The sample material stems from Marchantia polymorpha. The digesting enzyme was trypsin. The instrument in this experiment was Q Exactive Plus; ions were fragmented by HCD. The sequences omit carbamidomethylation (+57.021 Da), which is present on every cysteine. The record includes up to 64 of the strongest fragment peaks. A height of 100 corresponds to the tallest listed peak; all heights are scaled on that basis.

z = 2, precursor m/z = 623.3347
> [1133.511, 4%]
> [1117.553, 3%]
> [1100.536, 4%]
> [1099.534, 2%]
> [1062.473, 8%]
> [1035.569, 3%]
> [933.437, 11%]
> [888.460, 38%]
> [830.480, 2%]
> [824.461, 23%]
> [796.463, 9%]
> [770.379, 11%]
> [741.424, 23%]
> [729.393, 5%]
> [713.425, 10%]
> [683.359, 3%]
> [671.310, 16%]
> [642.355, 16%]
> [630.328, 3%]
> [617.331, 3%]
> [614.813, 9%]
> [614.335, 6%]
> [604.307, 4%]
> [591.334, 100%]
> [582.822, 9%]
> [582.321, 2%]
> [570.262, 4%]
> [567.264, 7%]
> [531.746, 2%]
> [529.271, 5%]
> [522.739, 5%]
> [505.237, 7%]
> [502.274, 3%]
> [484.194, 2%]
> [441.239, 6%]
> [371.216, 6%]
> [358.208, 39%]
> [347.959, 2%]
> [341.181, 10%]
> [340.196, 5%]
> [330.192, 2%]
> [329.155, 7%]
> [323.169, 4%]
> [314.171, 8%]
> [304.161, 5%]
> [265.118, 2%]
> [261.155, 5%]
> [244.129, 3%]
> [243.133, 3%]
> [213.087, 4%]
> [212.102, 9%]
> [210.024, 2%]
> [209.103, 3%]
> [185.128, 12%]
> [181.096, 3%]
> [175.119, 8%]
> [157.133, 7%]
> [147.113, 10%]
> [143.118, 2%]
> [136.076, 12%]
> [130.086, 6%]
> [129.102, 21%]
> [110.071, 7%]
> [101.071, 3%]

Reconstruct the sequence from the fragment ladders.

For the precursor at m/z 623.3347 in charge state 2+, the neutral mass is 1244.655 Da.

y series | from C-terminus | start H2O + H+ (19.018):
y1 147.113: +128.095 = K
y2 261.155: +114.042 = N
y3 358.208: +97.053 = P
y4 505.237: +147.029 = M(+15.99)
y5 604.307: +99.070 = V
y7 830.480: +226.173 = a gap consistent with L/I + L/I
Last y -> MH+ (whole peptide): 415.18 = a stretch of undetermined residues

The b ladder begins at 1.007 (a proton) and is read from the N-terminus:
b(n) 329.155: +328.148 = a stretch of undetermined residues
b(n) 529.271: +200.116 = a gap, perhaps L/I + S, or T + V
b(n) 642.355: +113.084 = L/I
b(n) 741.424: +99.069 = V
b(n) 888.460: +147.036 = M(+15.99)
Delta (MH+ - H2O - last b): 339.19 = a stretch of undetermined residues

Across the two ladders, b 329.155 to the complement of y 830.480: 87.03 = S
Across the two ladders, b 529.271 to the complement of y 830.480: 113.08 = L/I

These steps get as far as [gap 328.148]SLLVM[+15.9949]PNK, leaving the gaps open. Leu and Ile weigh the same, so both are written L.

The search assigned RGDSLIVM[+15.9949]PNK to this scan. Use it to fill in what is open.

RGD accounts for the 328.148 gap (calc. 328.150).
Total: 1244.655 Da calculated, 1244.655 Da from the precursor.

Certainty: 99%
Peaks accounted for: y_1 147.113 | y_2 261.155 | y_3 358.208 | y_4 505.237 | y_5 604.307 | y_7 830.480 | b_3 329.155 | b_5 529.271 | b_6 642.355 | b_7 741.424 | b_7(2+) 371.216 | b_8 888.460 | y_1-H2O 129.102 | y_1-NH3 130.086 | y_2-NH3 244.129 | y_3-H2O 340.196 | y_3-NH3 341.181 | b_8-CH4SO 824.461 | a_7 713.425 | prec-CH4SO(2+) 591.334 | prec-H2O(2+) 614.335 | prec-NH3(2+) 614.813
Further peaks fit a co-eluting peptide: LAEYVTEHER, charge 2, m/z 623.81; its peaks: y_1 175.119 | b_2 185.128 | y_2 304.161 | b_3 314.171 | y_4 570.262 | y_5 671.310 | y_6 770.379 | y_7 933.437